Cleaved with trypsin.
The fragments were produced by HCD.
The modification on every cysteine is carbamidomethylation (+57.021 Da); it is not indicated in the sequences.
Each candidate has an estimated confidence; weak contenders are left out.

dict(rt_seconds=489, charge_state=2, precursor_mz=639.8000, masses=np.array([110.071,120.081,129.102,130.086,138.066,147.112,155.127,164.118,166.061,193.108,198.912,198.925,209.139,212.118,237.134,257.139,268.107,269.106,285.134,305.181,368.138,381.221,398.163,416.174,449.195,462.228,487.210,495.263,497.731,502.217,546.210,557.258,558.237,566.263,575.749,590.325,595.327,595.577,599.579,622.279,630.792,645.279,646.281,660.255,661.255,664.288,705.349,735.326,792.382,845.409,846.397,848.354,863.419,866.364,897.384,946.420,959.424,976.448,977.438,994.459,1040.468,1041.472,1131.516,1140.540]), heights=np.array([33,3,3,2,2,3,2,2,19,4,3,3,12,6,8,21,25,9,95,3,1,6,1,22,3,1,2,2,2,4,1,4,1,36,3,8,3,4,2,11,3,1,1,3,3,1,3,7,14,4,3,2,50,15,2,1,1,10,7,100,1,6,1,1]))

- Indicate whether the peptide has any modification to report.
  None.

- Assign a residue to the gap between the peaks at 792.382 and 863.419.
  The separation is 71.037, consistent with alanine (A) at residue mass 71.037.

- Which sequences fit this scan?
  FHMASDREGTK - 0.99

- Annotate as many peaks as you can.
  y1 = 147.112, y3 = 305.181, y5 = 590.325, y6 = 705.349, y7 = 792.382, y8 = 863.419, y9 = 994.459, y9++ = 497.731, y10 = 1131.516, y10++ = 566.263, b2 = 285.134, b3 = 416.174, b4 = 487.210, y1-H2O = 129.102, y1-NH3 = 130.086, y8-H2O = 845.409, y8-NH3 = 846.397, y9-H2O = 976.448, y9-NH3 = 977.438, y10-H2O++ = 557.258, b3-H2O = 398.163, a2 = 257.139, precursor-H2O++ = 630.792, HM internal = 269.106, imm. H = 110.071, imm. F = 120.081